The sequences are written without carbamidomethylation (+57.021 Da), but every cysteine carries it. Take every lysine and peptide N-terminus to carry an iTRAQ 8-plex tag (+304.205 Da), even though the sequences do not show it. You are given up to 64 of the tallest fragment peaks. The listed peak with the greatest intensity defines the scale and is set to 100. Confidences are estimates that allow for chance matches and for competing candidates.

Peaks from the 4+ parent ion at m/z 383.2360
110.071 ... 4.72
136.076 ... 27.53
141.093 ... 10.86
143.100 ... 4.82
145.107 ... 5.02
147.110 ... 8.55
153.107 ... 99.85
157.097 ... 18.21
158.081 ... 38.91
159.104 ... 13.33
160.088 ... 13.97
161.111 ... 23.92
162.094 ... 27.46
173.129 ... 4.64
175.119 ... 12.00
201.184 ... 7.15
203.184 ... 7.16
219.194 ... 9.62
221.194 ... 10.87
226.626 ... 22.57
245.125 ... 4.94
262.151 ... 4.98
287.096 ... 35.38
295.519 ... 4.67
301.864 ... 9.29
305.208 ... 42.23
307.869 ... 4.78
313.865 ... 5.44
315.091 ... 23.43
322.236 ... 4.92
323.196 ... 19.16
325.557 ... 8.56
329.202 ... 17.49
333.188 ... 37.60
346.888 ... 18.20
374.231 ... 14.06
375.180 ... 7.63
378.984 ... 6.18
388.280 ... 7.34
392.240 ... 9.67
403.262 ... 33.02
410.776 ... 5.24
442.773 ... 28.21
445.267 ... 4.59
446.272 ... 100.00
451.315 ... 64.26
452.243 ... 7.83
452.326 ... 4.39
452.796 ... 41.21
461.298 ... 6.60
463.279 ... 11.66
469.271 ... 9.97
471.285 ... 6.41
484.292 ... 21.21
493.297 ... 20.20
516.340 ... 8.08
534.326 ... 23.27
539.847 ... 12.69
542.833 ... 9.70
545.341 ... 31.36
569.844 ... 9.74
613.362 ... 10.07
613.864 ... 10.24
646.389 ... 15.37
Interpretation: M(+15.99)KTVLASR
Certainty: confident
Theoretical neutral mass: 1528.9221 Da | Precursor error: -4.7 ppm | Bonds covered: 7 of 7 | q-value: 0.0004 | Protein's organism: Phaeodactylum tricornutum | Measured neutral mass: 1528.915 Da
Matched peaks: 446.272 [y4], 333.188 [y3], 545.341 [y5], 442.773 [b2++], 534.326 [b4-NH3++], 484.292 [b3-H2O++], 493.297 [b3++], 646.389 [y6], 539.847 [y7++], 175.119 [y1], 542.833 [b4++], 452.243 [b1], 378.984 [parent-NH3++++], 262.151 [y2], 245.125 [y2-NH3]

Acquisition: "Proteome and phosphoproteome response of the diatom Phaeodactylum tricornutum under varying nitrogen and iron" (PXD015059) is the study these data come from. This sample is of Phaeodactylum tricornutum origin. The sample: material: cells. Proteins were digested with trypsin. Note that the instrument was LTQ Orbitrap Velos.